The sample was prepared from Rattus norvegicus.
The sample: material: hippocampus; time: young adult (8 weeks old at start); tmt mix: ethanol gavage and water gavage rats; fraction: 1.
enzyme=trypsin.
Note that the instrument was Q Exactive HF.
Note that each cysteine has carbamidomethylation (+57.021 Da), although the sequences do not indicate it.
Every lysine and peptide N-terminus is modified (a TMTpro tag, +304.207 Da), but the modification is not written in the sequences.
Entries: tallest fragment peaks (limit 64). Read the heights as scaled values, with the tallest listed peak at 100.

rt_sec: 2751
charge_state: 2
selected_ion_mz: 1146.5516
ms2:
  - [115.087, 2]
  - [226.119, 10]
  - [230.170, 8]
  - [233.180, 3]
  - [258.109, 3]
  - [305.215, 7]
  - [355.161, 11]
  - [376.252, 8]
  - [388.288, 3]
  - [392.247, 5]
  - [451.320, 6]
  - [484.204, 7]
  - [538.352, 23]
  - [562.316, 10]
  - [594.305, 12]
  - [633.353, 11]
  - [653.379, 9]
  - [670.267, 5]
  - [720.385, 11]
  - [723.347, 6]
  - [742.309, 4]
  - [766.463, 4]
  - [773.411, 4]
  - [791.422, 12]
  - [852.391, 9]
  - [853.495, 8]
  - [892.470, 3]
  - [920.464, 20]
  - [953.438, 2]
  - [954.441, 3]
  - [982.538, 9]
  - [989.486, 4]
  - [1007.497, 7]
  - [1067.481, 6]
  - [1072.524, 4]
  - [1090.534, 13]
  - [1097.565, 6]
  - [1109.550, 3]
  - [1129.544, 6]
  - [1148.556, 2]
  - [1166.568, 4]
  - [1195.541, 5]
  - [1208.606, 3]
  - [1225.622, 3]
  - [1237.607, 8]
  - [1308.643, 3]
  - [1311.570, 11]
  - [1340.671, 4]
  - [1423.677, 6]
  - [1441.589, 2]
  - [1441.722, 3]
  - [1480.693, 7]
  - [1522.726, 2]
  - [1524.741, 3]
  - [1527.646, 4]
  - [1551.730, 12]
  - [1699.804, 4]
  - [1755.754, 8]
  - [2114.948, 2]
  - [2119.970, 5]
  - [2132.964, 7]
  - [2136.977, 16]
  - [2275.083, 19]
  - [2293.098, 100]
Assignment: SSDEETNQDESLDSK
ID confidence: firm
PTMs: only the fixed ones
Error: -0.5 ppm
Cleavages seen: 13 of 14
Specificity: one end was not made by the enzyme
Residues whose order the peaks leave open: S2-D3
Peaks accounted for:
| m/z | ion |
|---|---|
| 305.215 | cleaved tag |
| 392.247 | b1 |
| 451.320 | y1 |
| 538.352 | y2 |
| 594.305 | b3 |
| 653.379 | y3 |
| 723.347 | b4 |
| 766.463 | y4 |
| 852.391 | b5 |
| 853.495 | y5 |
| 953.438 | b6 |
| 982.538 | y6 |
| 1067.481 | b7 |
| 1097.565 | y7 |
| 1195.541 | b8 |
| 1208.606 | y8-NH3 |
| 1225.622 | y8 |
| 1423.677 | y10-NH3 |